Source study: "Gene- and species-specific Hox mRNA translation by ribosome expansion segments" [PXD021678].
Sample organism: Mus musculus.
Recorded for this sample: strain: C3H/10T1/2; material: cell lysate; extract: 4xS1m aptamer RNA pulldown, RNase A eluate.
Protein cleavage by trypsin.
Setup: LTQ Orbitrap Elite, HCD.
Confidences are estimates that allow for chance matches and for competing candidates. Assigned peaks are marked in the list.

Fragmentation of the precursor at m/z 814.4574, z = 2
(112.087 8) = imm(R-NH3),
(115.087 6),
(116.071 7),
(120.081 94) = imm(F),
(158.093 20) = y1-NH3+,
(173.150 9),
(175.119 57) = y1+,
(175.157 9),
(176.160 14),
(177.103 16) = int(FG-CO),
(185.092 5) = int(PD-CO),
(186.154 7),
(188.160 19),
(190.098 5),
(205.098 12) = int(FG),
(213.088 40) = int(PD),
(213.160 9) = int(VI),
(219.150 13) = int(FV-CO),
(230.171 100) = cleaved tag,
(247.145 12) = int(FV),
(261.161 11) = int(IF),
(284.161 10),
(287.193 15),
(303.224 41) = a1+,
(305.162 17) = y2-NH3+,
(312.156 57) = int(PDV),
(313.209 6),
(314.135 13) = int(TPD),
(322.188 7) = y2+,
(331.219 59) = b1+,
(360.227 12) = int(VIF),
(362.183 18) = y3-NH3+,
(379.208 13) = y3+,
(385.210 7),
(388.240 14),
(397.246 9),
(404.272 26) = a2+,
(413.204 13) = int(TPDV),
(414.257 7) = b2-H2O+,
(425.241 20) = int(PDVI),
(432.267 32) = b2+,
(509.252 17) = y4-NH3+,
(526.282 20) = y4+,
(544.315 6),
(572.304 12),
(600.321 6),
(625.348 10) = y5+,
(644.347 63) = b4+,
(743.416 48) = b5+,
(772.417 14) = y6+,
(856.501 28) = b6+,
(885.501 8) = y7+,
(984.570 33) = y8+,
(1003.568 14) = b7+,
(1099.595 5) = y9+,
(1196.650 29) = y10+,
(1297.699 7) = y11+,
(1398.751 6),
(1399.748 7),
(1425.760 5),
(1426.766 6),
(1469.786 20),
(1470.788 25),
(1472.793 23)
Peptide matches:
1. (tmt)-TTPDVIFVFGFR (99%)
Modified residues: a TMT 6/10/11-plex tag on the N-terminus | Theoretical neutral mass: 1626.8973 Da | Error: +1.8 ppm | Intensity explained: 80% | Bond coverage: 11 of 11 | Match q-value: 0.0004 | Protein's organism: Mus musculus | Neutral mass: 1626.900 Da | Residues the ladder does not order: none